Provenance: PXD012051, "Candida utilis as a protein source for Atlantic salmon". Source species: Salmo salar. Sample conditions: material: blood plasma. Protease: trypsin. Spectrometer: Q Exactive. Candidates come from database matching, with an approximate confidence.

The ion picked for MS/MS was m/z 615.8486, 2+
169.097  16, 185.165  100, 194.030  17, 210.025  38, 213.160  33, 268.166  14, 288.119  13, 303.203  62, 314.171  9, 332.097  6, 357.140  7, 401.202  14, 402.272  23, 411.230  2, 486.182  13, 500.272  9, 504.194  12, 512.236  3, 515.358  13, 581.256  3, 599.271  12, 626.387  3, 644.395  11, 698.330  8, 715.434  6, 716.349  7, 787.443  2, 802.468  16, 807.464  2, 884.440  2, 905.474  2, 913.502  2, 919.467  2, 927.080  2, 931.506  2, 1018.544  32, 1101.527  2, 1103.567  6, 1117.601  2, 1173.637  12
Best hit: LVSESAELVK[+57.0215]V
Chance of being right: 75%
Ions assigned:
a2 185.165
b2 213.160
internal ESA 288.119
y2 303.203
internal AEL 314.171
internal SAEL 401.202
y3 402.272
b4-H2O 411.230
y4 515.358
y5-H2O 626.387
y5 644.395
b7-H2O 698.330
y6 715.434
b7 716.349
y7 802.468
y8-H2O 913.502
y8 931.506
y9 1018.544
y10 1117.601